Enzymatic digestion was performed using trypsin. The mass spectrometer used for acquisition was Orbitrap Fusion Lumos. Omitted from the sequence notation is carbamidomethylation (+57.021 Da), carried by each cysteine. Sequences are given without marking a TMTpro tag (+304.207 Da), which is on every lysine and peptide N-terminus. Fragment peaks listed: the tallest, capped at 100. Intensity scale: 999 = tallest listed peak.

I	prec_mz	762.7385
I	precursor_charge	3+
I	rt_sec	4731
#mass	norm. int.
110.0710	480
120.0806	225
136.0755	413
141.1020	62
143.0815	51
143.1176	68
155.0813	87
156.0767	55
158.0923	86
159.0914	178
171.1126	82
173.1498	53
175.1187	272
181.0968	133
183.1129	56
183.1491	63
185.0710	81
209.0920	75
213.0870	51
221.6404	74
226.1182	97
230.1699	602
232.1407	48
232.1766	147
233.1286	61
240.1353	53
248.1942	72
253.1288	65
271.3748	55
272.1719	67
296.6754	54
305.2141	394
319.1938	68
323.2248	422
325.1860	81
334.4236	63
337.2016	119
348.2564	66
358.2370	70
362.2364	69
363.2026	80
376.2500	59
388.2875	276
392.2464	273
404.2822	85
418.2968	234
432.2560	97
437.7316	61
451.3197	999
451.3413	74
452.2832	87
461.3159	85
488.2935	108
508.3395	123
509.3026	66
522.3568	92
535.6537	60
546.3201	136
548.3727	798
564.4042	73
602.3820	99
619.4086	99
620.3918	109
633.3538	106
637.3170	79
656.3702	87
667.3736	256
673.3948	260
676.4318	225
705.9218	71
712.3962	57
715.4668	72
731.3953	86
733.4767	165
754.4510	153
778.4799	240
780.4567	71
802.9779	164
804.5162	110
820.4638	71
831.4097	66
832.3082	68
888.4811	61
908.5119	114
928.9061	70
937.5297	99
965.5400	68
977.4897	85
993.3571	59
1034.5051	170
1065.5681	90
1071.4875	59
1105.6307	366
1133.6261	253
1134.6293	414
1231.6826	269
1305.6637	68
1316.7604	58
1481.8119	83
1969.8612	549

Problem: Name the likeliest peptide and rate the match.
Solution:
1. SPGSESQGWGYGLQPK (almost certain)

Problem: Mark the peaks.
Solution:
451.3197 y1
548.3727 y2
136.0755 imm Y
305.2141 intact tag
392.2464 b1
676.4318 y3
159.0914 imm W
1034.5051 b8
546.3201 b3
633.3538 b4
977.4897 b7
831.4097 b6-H2O

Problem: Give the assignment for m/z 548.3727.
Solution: The peak at m/z 548.3727 is y2: the last 2 residues (PK), charge 1+.

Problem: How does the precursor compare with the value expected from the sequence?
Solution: The calculated m/z equals 762.7385; accordingly, the error equals 0.0 ppm.

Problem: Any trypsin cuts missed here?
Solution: No, none.

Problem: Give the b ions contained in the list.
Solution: b1, b3, b4, b7 and b8.